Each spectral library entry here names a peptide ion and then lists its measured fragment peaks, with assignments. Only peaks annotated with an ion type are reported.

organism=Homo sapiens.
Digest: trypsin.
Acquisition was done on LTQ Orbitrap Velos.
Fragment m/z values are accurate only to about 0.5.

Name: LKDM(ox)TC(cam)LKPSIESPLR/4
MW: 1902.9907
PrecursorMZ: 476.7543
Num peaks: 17
175.1 10 y1
236.7 10 y4^2+
288.2 7 y2
385.3 45 y3
386.3 8 y3 M+1
439.9 11 b7^2+
543.4 16 b9-H2O^2+
583.3 25 y5-H2O
584.4 9 y5-H2O M+1
586.9 33 b10-H2O^2+
596.0 44 b10^2+
601.3 28 y5
602.5 13 y5 M+1
643.5 22 b11-H2O^2+
652.5 100 b11^2+
717.0 54 b12^2+
760.7 12 b13^2+
ID confidence: almost certain, 99%

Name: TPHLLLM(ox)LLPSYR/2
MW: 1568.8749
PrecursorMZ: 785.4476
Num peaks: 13
522.3 39 y4
523.3 7 y4 M+1
635.3 8 y5
686.6 100 y11^2+
748.4 9 y6
822.5 3 b7
935.5 6 b8
1008.6 7 y8
1009.7 5 y8 M+1
1048.6 23 b9
1049.7 10 b9 M+1
1121.6 13 y9
1122.7 7 y9 M+1
ID confidence: almost certain, 99%

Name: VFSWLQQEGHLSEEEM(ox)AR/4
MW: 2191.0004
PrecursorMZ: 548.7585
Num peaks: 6
520.1 12 b4
559.3 100 y9^2+
606.9 19 b10^2+
651.3 31 y5
663.5 18 b11^2+
706.9 69 b12^2+
ID confidence: almost certain, 99%